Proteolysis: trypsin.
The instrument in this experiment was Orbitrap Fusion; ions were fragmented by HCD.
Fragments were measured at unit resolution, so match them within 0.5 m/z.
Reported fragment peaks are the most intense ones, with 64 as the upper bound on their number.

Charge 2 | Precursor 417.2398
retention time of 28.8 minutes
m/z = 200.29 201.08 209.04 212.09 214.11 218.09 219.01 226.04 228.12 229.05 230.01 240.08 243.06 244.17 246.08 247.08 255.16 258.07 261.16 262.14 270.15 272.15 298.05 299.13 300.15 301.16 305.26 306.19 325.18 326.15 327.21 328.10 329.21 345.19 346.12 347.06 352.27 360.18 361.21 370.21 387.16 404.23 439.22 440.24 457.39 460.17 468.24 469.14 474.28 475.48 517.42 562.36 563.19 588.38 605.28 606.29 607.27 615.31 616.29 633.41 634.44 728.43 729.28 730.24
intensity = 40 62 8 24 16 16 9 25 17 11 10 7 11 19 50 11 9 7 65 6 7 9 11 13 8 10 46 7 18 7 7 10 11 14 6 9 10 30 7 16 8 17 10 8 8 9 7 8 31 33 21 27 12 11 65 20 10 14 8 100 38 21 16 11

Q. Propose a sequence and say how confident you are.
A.
1. SLASAVSAK	0.99

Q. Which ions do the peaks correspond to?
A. 200.29: y2-H2O | 201.08: b2 | 218.09: y2 | 244.17: a3 | 272.15: b3 | 305.26: y3 | 404.23: y4 | 475.48: y5 | 562.36: y6 | 563.19: y6 13C | 633.41: y7 | 634.44: y7 13C

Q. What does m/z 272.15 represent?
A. m/z 272.15 corresponds to b3, i.e. the first 3 residues (SLA), charge 1+.

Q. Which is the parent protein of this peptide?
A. Translation initiation factor IF-2, chloroplastic (At1g17220, Q9SHI1), residues 793 to 801 (other genes whose proteins hold it: 1).